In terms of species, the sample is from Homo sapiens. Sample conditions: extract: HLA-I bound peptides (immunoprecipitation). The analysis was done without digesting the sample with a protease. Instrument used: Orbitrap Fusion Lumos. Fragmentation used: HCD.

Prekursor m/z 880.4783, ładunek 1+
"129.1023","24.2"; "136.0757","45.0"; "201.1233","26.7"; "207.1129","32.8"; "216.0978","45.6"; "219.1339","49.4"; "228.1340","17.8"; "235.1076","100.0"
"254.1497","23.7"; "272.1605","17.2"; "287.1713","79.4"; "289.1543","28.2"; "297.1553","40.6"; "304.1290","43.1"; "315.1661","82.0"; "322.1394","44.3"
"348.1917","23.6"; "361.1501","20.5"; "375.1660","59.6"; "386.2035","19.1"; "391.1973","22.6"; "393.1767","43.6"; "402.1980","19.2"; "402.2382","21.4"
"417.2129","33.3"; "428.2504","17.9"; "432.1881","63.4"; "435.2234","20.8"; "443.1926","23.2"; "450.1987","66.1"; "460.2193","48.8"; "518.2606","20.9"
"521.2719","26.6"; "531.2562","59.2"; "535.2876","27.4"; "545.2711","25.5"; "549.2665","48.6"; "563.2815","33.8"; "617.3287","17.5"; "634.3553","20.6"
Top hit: YAISAGVSL (probable)
Mods: none | Elemental formula: C40H65N9O13 | Calculated monoisotopic mass: 879.4702 Da | Backbone bonds with an ion: 5 of 8 | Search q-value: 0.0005 | Source protein: Protein LSM12 (LSM12, Q3MHD2)
What each peak is: Y immonium 136.08, y2-18 201.12, a2 207.11, SAG internal 216.10, y2 219.13, AGV internal 228.13, b2 235.11, AIS-18 internal 254.15, AIS internal 272.16, SAGV internal 315.17, b3 348.19, b4-18 417.21, y5-18 428.25, b4 435.22, a6 535.29, b6-18 545.27, b6 563.28